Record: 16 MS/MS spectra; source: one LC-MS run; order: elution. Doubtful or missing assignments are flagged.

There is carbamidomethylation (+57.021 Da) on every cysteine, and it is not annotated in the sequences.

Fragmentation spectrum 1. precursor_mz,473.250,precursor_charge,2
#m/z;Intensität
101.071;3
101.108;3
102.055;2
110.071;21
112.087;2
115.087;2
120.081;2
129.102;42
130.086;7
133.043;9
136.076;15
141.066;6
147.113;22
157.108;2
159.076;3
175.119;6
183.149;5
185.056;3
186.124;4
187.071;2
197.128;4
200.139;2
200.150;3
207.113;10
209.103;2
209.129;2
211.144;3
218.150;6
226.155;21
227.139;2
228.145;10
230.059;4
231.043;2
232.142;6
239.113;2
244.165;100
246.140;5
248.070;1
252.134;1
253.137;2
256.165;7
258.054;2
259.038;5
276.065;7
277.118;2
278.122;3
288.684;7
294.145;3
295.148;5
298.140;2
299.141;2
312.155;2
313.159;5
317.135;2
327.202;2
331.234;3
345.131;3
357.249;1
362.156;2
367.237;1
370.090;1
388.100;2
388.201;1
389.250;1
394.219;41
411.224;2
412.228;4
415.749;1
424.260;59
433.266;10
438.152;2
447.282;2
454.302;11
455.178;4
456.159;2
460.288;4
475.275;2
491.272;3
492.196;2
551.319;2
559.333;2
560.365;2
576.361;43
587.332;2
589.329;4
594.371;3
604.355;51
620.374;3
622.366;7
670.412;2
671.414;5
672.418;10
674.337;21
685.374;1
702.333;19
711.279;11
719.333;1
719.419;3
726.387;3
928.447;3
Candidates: unassigned

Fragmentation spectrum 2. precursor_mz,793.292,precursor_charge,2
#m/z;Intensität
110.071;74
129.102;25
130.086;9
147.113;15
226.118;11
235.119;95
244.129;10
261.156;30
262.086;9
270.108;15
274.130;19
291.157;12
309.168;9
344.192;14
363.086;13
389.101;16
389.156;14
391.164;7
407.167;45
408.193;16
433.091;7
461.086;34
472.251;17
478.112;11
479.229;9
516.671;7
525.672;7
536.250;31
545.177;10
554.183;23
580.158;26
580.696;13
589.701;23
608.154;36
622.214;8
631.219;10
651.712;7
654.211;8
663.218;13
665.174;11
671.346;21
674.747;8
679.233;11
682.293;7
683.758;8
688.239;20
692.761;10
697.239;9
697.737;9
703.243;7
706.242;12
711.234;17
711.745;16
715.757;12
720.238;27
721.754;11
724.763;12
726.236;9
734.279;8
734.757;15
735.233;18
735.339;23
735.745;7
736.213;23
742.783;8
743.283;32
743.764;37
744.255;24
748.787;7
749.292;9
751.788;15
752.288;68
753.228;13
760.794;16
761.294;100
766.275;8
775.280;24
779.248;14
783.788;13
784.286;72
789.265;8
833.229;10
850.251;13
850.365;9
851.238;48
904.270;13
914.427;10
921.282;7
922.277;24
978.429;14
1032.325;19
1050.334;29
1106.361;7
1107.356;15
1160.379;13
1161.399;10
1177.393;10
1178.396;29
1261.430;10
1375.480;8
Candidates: not identified

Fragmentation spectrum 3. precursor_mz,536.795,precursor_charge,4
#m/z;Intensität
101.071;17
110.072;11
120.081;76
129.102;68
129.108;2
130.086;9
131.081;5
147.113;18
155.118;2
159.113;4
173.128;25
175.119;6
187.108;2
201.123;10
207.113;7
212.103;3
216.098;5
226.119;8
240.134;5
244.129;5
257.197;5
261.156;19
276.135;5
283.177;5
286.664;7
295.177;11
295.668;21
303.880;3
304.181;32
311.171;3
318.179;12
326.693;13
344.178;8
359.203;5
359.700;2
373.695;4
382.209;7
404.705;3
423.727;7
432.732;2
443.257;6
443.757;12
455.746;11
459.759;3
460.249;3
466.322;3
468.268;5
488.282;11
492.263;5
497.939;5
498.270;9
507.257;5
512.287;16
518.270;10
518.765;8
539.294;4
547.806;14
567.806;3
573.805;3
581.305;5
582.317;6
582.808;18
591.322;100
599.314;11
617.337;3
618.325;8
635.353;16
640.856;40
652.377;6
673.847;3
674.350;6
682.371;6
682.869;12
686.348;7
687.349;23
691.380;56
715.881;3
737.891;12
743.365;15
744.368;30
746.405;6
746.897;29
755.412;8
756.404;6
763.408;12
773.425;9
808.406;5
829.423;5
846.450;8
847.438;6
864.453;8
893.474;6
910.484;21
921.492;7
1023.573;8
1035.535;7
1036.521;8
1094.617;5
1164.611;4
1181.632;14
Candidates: no reliable match
Several fragments fit a peptide of similar m/z: AGSLGPETPSR/2 at m/z 536.27, with 175.119 y1; 216.098 b3; 359.203 y3; 460.249 y4; 686.348 y6; 743.365 y7

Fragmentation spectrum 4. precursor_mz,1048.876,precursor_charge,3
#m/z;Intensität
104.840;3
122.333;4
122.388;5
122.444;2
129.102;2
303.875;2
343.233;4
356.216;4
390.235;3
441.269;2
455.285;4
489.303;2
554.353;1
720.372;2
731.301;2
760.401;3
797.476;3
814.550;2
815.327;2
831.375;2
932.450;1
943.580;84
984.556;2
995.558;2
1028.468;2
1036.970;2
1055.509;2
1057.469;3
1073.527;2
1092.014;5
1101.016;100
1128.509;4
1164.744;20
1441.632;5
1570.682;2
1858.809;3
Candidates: no reliable match

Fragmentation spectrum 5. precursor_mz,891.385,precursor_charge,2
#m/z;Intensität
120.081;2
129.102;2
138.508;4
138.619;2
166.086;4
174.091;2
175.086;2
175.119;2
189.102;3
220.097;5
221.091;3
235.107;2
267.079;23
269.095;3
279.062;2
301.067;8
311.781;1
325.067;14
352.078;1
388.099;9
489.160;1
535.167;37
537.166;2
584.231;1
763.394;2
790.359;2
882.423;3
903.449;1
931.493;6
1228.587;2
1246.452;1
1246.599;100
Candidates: no reliable match

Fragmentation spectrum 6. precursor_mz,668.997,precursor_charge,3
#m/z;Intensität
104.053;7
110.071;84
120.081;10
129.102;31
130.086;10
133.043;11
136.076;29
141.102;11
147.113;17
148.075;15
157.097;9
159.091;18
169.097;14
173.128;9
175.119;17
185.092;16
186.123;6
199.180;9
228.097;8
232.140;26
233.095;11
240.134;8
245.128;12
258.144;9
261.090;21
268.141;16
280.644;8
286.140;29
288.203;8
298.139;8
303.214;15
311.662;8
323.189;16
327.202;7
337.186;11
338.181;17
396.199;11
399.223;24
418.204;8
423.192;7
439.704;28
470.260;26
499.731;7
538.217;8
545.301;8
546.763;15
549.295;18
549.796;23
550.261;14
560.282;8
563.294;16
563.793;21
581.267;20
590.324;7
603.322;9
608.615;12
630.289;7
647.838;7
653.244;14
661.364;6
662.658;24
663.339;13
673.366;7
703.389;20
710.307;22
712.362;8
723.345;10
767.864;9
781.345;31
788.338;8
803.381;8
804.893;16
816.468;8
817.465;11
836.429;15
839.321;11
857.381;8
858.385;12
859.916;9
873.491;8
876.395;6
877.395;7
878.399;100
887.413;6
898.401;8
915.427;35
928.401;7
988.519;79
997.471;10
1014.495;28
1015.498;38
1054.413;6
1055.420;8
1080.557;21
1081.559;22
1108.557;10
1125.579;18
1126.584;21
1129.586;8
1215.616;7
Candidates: none found

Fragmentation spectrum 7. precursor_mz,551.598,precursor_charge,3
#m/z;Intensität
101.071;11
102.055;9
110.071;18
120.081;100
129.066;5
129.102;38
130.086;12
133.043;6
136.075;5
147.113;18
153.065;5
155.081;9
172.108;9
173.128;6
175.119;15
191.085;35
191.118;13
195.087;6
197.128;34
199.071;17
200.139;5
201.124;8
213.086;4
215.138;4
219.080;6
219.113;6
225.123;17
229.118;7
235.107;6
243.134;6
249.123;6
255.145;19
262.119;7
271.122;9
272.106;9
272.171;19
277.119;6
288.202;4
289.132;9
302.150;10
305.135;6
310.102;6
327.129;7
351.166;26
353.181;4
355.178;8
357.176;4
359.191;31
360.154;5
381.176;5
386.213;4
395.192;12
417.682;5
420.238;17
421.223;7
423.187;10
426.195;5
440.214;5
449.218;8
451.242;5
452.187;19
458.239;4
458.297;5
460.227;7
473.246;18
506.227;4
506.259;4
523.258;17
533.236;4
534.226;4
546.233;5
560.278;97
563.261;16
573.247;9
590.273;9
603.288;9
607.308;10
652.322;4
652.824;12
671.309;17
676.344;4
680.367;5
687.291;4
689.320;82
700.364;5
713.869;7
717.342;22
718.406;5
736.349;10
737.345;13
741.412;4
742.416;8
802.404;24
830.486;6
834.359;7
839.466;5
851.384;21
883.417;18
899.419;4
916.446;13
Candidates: {"CKPGFFNLESSNPR": "98%"}
Modified residues: only the fixed ones
Bonds covered: 10 of 13
Residues whose order the peaks leave open: C1-K2, P3-F5
Peak labels: 175.119 y1; 272.171 y2; 386.213 y3; 473.246 y4; 560.278 y5; 689.320 y6; 802.404 y7; 916.446 y8; 289.132 b2; 590.273 b5; 737.345 b6; 851.384 b7; 426.195 b7^2; 255.145 y2-NH3; 671.309 y6-H2O; 899.419 y8-NH3; 523.258 y9-H2O^2; 271.122 b2-H2O; 272.106 b2-NH3; 573.247 b5-NH3; 834.359 b7-NH3; 417.682 b7-NH3^2; 133.043 a1; 155.081 PG internal; 215.138 LE-CO internal; 225.123 LE-H2O internal; 243.134 LE internal; 262.119 FN internal; 302.150 PGF internal; 357.176 NLE internal; 449.218 PGFF internal; 563.261 PGFFN internal; 676.344 PGFFNL internal; 102.055 immonium E; 120.081 immonium F

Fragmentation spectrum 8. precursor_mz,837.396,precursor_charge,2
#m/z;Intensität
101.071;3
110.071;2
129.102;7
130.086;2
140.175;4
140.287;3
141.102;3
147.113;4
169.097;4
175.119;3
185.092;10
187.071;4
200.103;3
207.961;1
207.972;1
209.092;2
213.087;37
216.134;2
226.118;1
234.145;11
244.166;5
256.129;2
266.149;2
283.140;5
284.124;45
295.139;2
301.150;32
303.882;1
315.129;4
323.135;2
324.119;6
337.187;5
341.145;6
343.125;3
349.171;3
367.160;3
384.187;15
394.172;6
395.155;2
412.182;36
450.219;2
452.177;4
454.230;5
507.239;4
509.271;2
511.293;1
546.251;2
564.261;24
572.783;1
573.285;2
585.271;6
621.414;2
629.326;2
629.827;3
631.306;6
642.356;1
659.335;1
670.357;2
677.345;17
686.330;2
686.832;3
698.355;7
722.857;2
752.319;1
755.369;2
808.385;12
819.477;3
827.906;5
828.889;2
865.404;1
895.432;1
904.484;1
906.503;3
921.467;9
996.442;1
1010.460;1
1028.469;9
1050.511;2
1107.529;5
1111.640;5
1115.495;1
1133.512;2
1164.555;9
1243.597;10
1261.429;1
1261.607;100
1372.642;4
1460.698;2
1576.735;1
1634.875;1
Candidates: none found

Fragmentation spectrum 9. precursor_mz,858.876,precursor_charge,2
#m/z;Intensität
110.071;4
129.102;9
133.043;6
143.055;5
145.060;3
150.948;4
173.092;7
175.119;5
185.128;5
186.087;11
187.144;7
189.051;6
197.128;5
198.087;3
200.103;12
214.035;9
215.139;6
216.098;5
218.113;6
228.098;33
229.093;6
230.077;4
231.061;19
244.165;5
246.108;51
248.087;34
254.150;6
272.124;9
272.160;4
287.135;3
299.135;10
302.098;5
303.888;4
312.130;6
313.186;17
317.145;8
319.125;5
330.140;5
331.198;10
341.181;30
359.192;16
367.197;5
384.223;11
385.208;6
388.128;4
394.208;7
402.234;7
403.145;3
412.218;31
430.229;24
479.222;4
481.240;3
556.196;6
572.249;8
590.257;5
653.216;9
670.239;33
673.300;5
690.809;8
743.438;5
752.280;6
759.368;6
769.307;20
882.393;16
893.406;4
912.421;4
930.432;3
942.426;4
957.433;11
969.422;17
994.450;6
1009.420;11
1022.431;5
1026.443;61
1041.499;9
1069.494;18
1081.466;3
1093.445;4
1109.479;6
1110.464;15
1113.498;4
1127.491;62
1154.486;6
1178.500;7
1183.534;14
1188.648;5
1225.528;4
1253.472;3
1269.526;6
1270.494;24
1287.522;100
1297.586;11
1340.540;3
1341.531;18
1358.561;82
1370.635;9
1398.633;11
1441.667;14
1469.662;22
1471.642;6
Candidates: none found

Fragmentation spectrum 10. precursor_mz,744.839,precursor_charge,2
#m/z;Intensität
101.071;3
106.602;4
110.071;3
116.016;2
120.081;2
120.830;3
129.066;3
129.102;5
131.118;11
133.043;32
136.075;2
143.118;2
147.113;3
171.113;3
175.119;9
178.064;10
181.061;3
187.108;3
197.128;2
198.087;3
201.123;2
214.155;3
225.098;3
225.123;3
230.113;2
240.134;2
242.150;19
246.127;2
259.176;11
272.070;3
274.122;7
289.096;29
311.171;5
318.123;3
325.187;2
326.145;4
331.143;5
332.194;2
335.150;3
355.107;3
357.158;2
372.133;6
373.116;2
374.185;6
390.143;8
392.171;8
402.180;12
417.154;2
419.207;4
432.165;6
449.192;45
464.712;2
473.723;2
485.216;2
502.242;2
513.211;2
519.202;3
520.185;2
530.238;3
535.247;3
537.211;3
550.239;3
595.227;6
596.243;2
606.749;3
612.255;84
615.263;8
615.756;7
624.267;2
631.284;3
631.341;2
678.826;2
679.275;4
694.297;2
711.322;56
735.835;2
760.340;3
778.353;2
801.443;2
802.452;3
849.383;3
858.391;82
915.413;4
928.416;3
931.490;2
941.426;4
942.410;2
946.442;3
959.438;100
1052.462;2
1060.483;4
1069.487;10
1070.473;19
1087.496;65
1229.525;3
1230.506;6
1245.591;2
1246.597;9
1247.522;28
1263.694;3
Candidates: not identified
Several fragments fit a peptide of similar m/z: TAIHTAAM[Oxidation]DMLGGPGIESQCR/3 at m/z 744.68, with 175.119 y1; 335.150 y2; 550.239 y4; 849.383 y7; 928.416 b9; 946.442 y8; 1060.483 y10

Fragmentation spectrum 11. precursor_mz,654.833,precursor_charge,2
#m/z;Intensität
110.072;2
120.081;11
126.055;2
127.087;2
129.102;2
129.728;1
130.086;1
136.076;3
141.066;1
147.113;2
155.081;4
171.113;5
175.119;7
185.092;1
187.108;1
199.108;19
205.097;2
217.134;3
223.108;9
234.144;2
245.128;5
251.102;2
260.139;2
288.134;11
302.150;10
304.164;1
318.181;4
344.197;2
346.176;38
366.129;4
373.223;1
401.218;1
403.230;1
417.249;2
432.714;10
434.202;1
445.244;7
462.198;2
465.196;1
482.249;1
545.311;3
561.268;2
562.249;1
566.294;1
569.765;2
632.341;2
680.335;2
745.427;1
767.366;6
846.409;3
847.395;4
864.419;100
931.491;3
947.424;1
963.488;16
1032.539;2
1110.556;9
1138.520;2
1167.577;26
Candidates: {"TPFKAWNDTTK": "30%"}
Peak labels: 147.113 y1; 963.488 y8; 482.249 y8^2; 1110.556 y9; 199.108 b2; 346.176 b3; 545.311 b5; 129.102 y1-H2O; 130.086 y1-NH3; 171.113 a2; 318.181 a3; 373.223 PFK internal; 120.081 immonium F

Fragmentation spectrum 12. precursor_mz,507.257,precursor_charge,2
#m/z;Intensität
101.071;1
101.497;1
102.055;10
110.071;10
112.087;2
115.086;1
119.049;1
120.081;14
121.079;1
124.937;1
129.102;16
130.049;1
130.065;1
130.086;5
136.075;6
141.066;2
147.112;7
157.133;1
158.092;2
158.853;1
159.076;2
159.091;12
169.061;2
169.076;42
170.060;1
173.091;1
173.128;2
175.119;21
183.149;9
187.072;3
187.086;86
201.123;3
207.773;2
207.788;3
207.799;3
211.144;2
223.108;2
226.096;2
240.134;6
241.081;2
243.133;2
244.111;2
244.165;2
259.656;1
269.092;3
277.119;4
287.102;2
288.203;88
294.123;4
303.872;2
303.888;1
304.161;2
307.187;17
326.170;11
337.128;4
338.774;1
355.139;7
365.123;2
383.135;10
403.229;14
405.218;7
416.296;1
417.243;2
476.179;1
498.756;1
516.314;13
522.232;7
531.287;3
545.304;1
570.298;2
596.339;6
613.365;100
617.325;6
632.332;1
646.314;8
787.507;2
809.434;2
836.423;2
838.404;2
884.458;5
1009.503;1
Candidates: no confident match

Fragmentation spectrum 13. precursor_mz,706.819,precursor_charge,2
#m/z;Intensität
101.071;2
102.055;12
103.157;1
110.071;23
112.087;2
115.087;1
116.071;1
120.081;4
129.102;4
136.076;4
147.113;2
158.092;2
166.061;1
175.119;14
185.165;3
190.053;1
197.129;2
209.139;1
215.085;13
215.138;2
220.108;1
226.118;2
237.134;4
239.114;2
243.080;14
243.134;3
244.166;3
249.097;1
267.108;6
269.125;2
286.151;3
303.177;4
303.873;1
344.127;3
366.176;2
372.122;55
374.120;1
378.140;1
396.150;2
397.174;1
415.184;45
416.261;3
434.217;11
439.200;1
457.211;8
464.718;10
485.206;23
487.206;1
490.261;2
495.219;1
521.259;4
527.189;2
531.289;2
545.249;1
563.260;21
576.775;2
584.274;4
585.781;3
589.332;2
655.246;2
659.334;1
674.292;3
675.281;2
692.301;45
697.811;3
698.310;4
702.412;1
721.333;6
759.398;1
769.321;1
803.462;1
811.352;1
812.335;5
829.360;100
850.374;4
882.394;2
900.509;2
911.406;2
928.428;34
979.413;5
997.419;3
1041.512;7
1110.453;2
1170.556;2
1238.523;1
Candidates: unknown

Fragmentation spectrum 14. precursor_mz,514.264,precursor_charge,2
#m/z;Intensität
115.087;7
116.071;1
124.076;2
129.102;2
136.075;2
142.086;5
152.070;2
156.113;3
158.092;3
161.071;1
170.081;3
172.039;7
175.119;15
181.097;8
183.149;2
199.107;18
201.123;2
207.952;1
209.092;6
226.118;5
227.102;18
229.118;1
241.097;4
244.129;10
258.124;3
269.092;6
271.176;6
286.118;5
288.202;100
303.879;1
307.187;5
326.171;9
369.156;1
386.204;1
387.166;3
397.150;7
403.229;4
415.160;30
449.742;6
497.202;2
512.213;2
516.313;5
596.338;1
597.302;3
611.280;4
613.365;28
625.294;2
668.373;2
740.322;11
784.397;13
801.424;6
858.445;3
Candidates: {"TEEHKDLR": "70%"}
Peak labels: 175.119 y1; 288.202 y2; 403.229 y3; 497.202 b4; 625.294 b5; 740.322 b6; 158.092 y1-NH3; 271.176 y2-NH3; 386.204 y3-NH3; 597.302 a5

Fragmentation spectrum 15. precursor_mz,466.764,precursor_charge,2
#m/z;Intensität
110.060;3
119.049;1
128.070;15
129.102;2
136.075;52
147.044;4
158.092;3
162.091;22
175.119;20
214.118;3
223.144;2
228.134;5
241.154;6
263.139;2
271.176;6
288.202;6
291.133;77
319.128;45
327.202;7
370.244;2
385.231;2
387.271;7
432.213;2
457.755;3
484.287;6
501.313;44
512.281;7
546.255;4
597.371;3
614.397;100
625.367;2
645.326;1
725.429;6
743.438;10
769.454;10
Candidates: {"DSTKNVLR": "65%"}
Peak labels: 175.119 y1; 288.202 y2; 387.271 y3; 501.313 y4; 432.213 b4; 546.255 b5; 645.326 b6; 158.092 y1-NH3; 271.176 y2-NH3; 370.244 y3-NH3; 484.287 y4-NH3; 457.755 precursor-H2O^2; 327.202 NVL internal

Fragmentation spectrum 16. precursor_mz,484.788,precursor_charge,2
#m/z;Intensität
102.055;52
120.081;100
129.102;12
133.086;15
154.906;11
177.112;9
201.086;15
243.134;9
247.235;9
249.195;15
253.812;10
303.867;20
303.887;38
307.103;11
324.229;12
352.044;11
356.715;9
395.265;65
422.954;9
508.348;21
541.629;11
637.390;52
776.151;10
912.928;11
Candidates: unknown

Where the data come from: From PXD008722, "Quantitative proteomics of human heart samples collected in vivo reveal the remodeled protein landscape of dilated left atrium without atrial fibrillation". The sample material stems from Homo sapiens. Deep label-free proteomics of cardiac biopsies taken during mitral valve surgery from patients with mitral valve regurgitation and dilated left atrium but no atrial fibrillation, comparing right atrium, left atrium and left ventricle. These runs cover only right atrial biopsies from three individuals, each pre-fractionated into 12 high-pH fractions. Recorded for this sample: material: right atrium biopsy; clinical group: mitral valve regurgitation; fraction: 1. The digest was prepared with trypsin. For these measurements the instrument was Q Exactive and fragmentation was done by HCD.